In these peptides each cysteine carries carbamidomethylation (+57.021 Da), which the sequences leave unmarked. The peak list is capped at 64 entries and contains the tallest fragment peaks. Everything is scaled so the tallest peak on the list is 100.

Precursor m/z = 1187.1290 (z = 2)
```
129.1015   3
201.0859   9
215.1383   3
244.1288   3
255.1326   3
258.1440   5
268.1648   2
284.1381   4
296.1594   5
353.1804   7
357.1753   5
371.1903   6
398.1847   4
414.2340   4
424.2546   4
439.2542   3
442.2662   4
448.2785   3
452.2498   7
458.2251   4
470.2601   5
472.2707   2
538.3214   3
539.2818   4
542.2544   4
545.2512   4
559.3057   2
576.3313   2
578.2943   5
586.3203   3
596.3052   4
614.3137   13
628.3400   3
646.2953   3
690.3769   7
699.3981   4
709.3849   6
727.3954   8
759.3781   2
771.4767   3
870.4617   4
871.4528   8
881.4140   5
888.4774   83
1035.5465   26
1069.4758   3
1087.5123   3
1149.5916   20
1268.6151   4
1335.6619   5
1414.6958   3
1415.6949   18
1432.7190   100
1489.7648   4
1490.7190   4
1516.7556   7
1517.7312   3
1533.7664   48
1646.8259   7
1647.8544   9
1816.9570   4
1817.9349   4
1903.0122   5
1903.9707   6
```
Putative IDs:
- EAIGVSGLITPWNFPTNQTSLK (prob. 0.99)
Theoretical neutral mass: 2372.2376 Da
Error: +2.5 ppm
Cleavages seen: 15 of 21
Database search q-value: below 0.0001
Source protein: Putative aldehyde dehydrogenase (SAV2122, Q99SD6)
Species: Staphylococcus aureus
Order not shown by the fragments: E1-A2, I3-G4, P15-T16, T19-K22
Fragment ions:
129.10,y1-18
201.09,b2
215.14,int IT
244.13,int GVS
258.14,int SGL
284.14,int PW
296.16,b3-18
353.18,b4-18
371.19,b4
398.18,int PWN
442.27,a5
448.28,y4
452.25,b5-18
470.26,b5
539.28,b6-18
542.25,int PTNQT
545.25,int PWNF
559.31,y5-17
576.33,y5
586.32,a7
596.31,b7-18
614.31,b7
690.38,y6
699.40,a8
709.38,b8-18
727.40,b8
870.46,y8-18
871.45,y8-17
888.48,y8
1035.55,y9
1149.59,y10
1335.66,y11
1414.70,y12-18
1415.69,y12-17
1432.72,y12
1516.76,y13-17
1533.77,y13
1816.96,y16
1903.97,y17

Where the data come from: The sample material stems from Staphylococcus aureus. Proteolytic enzyme: trypsin. The instrument used was Orbitrap Fusion Lumos.